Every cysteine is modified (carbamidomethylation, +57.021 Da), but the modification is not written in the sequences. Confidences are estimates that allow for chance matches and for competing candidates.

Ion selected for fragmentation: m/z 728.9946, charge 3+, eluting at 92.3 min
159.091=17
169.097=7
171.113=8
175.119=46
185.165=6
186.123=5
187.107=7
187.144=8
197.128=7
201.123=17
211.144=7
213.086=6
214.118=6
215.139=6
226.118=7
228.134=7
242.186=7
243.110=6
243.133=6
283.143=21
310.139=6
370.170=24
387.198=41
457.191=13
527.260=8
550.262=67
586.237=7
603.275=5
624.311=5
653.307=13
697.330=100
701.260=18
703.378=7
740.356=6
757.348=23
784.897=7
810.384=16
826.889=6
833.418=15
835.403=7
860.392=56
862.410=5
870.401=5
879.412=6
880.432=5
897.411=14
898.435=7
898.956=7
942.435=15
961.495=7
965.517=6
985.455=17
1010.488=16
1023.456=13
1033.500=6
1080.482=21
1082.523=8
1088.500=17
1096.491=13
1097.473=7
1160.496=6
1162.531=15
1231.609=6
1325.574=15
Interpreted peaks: {"y1": 175.119, "y3": 387.198, "y4": 550.262, "y5": 697.330, "y6": 860.392, "y7": 1023.456, "y8": 1080.482, "b2": 242.186, "b8": 942.435, "b10": 1162.531, "y3-NH3": 370.170, "b7-NH3": 810.384, "internal-PD": 213.086, "internal-PTEE": 457.191, "internal-PTEEE": 586.237, "internal-PTEEED": 701.260}
Best candidate: LKPTEEEDYGYYFYPDR (99%)
Mods: none; Matched intensity: 52%; Backbone bonds with an ion: 9 of 16; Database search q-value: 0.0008; Order not shown by the fragments: L1-K2, P3-D8, P15-D16

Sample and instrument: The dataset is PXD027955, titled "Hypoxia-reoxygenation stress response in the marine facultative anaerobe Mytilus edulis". The sample comes from Mytilus edulis. Sample conditions: material: digestive gland mitochondria; extract: phosphoprotein enrichment; treatment: hypoxia-reoxygenation (10 min anoxia, 15 min reoxygenation). Cleavage enzyme: trypsin. MS instrument: Q Exactive.